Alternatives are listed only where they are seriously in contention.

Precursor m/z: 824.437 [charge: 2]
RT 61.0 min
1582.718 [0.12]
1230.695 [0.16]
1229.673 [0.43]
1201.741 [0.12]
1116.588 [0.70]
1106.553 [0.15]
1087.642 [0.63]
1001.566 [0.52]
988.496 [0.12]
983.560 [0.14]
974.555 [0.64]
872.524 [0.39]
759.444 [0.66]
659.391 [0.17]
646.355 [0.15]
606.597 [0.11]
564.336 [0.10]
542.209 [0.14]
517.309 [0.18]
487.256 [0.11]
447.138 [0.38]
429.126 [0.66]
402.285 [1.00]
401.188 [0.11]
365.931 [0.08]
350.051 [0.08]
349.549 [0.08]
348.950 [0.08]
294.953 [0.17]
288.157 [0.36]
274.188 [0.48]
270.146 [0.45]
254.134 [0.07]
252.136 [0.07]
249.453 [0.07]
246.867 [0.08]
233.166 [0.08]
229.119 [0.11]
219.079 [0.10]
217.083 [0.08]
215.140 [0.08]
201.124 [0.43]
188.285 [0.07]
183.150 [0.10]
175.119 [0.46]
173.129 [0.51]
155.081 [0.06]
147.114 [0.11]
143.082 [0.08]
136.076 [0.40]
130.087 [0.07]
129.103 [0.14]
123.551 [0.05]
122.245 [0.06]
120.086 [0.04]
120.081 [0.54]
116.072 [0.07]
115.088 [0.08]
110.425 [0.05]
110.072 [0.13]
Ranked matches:
1. SLSMLDEILEDVRK | 0.99
Modifications: none | Chemical formula: C70H122N18O25S | Calculated monoisotopic mass: 1646.8549 Da | Matched intensity: 47% | Cleavages seen: 11 of 13 | Protein: Transmembrane and coiled-coil domain-containing protein 3 (TMCO3, Q6UWJ1) | Protein positions: 176-189 | Species: Homo sapiens
Assignments: y1-18 129.103; y1-17 130.087; y1 147.114; a2 173.129; b2 201.124; internal SM 219.079; internal LD 229.119; b3-18 270.146; b3 288.157; b4-18 401.188; y3 402.285; y4 517.309; y5 646.355; y6 759.444; y7 872.524; y8-18 983.560; y8 1001.566; y9 1116.588; y10 1229.673

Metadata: The sample derives from Homo sapiens. Fragmentation = HCD.